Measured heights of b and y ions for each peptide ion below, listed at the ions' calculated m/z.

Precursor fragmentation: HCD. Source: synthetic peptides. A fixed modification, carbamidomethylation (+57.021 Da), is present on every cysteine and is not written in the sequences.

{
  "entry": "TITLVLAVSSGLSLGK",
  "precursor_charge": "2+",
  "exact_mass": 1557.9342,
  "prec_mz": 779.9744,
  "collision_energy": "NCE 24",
  "ions": [[661.388, 1000, "y7"], [748.420, 810, "y8"], [1031.609, 730, "y11"], [918.525, 620, "y10"], [847.488, 510, "y9"], [528.339, 300, "b5"], [1130.678, 240, "y12"], [712.460, 220, "b7"], [898.561, 220, "b9"], [204.134, 210, "y2"], [429.271, 210, "b4"], [811.529, 180, "b8"], [215.139, 160, "b2"], [404.250, 150, "y4"], [316.187, 140, "b3"], [641.423, 140, "b6"], [1344.810, 130, "y14"], [574.356, 120, "y6"], [317.218, 80, "y3"], [1243.762, 70, "y13"], [147.113, 40, "y1"], [517.334, 30, "y5"], [672.909, 30, "y14^2+"], [565.843, 10, "y12^2+"], [1042.614, 10, "b11"]]
}

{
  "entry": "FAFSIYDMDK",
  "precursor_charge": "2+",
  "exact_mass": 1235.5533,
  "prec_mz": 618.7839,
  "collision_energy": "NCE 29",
  "ions": [[1018.455, 1000, "y8"], [871.387, 800, "y7"], [219.113, 600, "b2"], [671.271, 440, "y5"], [784.355, 290, "y6"], [1089.492, 240, "y9"], [393.180, 130, "y3"], [508.207, 130, "y4"], [509.731, 90, "y8^2+"], [262.140, 70, "y2"], [366.181, 30, "b3"], [453.213, 20, "b4"]]
}

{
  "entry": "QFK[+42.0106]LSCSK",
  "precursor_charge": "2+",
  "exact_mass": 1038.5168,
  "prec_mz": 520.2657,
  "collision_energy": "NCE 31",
  "ions": [[481.208, 1000, "y4"], [594.292, 910, "y5"], [764.397, 430, "y6"], [234.145, 210, "y2"], [394.175, 210, "y3"], [382.702, 150, "y6^2+"], [147.113, 120, "y1"], [911.466, 90, "y7"], [276.134, 80, "b2"], [446.240, 60, "b3"], [456.236, 60, "y7^2+"], [893.419, 30, "b7"]]
}

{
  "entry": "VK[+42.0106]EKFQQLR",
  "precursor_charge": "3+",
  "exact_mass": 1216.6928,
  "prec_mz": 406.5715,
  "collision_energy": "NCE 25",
  "ions": [[559.819, 1000, "y8^2+"], [474.767, 270, "y7^2+"], [465.756, 210, "b7^2+"], [691.389, 130, "y5"], [416.262, 90, "y3"], [544.320, 80, "y4"], [270.181, 70, "b2"], [410.245, 70, "y6^2+"], [175.119, 30, "y1"], [288.203, 30, "y2"], [819.484, 30, "y6"], [399.224, 20, "b3"], [401.727, 20, "b6^2+"], [346.198, 10, "y5^2+"]]
}

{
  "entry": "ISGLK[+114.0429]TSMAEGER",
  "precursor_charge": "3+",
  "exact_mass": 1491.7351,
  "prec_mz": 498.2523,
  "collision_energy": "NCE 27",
  "ions": [[561.263, 1000, "y5"], [690.333, 710, "y12^2+"], [490.226, 540, "y4"], [880.383, 510, "y8"], [561.764, 440, "y9^2+"], [361.183, 430, "y3"], [779.335, 400, "y7"], [692.303, 390, "y6"], [646.817, 280, "y11^2+"], [201.123, 250, "b2"], [618.306, 130, "y10^2+"], [175.119, 80, "y1"], [258.145, 80, "b3"], [801.446, 80, "b7"], [281.135, 50, "y5^2+"], [346.655, 50, "y6^2+"], [613.367, 50, "b5"], [932.487, 50, "b8"], [1122.521, 50, "y9"], [371.229, 40, "b4"], [714.414, 40, "b6"], [304.162, 20, "y2"], [390.171, 10, "y7^2+"], [401.227, 10, "b7^2+"], [1003.524, 10, "b9"]]
}

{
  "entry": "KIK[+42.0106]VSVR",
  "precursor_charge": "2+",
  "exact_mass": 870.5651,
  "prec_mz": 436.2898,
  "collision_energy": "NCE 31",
  "ions": [[630.393, 1000, "y5"], [743.477, 680, "y6"], [460.288, 290, "y4"], [361.219, 140, "y3"], [175.119, 130, "y1"], [242.186, 70, "b2"], [315.700, 30, "y5^2+"], [372.242, 30, "y6^2+"], [412.292, 30, "b3"], [511.360, 10, "b4"], [598.392, 10, "b5"]]
}

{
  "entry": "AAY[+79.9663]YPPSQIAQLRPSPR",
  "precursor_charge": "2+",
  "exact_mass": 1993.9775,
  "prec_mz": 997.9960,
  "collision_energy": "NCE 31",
  "ions": [[723.912, 1000, "y13^2+"], [805.444, 150, "y14^2+"], [456.257, 140, "y4"], [675.386, 110, "y12^2+"], [386.111, 80, "b3"], [924.537, 80, "y8"], [272.172, 60, "y2"], [1349.765, 50, "y12"], [1539.736, 50, "b13"], [175.119, 40, "y1"], [549.174, 40, "b4"], [583.344, 40, "y10^2+"], [612.358, 40, "y5"], [926.959, 40, "y15^2+"], [853.500, 30, "y7"], [962.477, 30, "y16^2+"], [725.442, 20, "y6"], [1037.621, 20, "y9"], [646.227, 10, "b5"], [1071.455, 10, "b9"], [1142.492, 10, "b10"], [1446.818, 10, "y13"]]
}

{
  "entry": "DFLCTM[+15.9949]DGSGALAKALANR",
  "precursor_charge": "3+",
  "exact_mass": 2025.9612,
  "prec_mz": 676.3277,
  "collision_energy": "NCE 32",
  "ions": [[263.103, 1000, "b2"], [622.341, 700, "y13^2+"], [746.383, 650, "y15^2+"], [826.398, 520, "y16^2+"], [544.320, 460, "y5"], [564.828, 440, "y12^2+"], [695.859, 420, "y14^2+"], [743.452, 320, "y7"], [1243.675, 300, "y13"], [672.415, 250, "y6"], [376.187, 230, "b3"], [856.536, 210, "y8"], [473.283, 190, "y4"], [175.119, 170, "y1"], [1128.648, 170, "y12"], [984.595, 160, "y10"], [360.199, 150, "y3"], [882.940, 120, "y17^2+"], [536.317, 100, "y11^2+"], [1071.627, 100, "y11"], [289.162, 50, "y2"], [536.217, 50, "b4"], [372.230, 40, "y7^2+"], [428.772, 40, "y8^2+"], [492.801, 30, "y10^2+"]]
}

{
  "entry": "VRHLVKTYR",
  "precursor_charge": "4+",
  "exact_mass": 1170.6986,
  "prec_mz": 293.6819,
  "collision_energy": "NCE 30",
  "ions": [[338.182, 1000, "y2"], [439.230, 740, "y3"], [393.236, 700, "b3"], [175.119, 600, "y1"], [567.325, 460, "y4"], [256.177, 390, "b2"], [506.320, 360, "b4"], [197.121, 160, "b3^2+"], [605.388, 110, "b5"], [666.393, 110, "y5"], [253.664, 90, "b4^2+"], [284.166, 70, "y4^2+"], [333.700, 50, "y5^2+"], [303.198, 40, "b5^2+"], [390.242, 40, "y6^2+"], [220.119, 30, "y3^2+"], [333.203, 30, "b8^3+"], [358.217, 20, "y8^3+"], [367.245, 20, "b6^2+"], [779.477, 20, "y6"], [306.184, 10, "y7^3+"], [458.772, 10, "y7^2+"]]
}

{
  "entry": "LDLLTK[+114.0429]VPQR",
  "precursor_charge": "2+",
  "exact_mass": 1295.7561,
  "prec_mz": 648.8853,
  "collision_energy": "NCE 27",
  "ions": [[842.484, 1000, "y6"], [400.230, 870, "y3"], [342.202, 520, "b3"], [741.437, 420, "y5"], [955.568, 380, "y7"], [499.299, 370, "y4"], [897.540, 280, "b7"], [534.830, 190, "y8^2+"], [478.288, 170, "y7^2+"], [229.118, 140, "b2"], [421.746, 140, "y6^2+"], [556.334, 130, "b5"], [798.472, 100, "b6"], [175.119, 80, "y1"], [455.286, 80, "b4"], [1068.652, 60, "y8"], [1183.679, 50, "y9"], [303.178, 20, "y2"], [371.222, 20, "y5^2+"]]
}

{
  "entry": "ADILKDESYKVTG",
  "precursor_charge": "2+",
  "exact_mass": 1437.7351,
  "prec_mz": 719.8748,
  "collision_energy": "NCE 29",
  "ions": [[300.155, 1000, "b3"], [631.835, 760, "b11^2+"], [1035.499, 340, "b9"], [177.087, 310, "y2"], [682.359, 240, "b12^2+"], [413.239, 230, "b4"], [1026.510, 230, "y9"], [1163.594, 180, "b10"], [404.250, 170, "y4"], [898.415, 170, "y8"], [626.843, 160, "y11^2+"], [276.155, 150, "y3"], [513.759, 150, "y9^2+"], [656.361, 140, "b6"], [872.436, 140, "b8"], [187.071, 130, "b2"], [785.404, 130, "b7"], [570.301, 110, "y10^2+"], [582.301, 100, "b10^2+"], [1139.594, 80, "y10"], [541.334, 50, "b5"], [567.314, 50, "y5"], [654.346, 50, "y6"], [783.388, 50, "y7"], [684.356, 30, "y12^2+"], [1262.663, 30, "b11"]]
}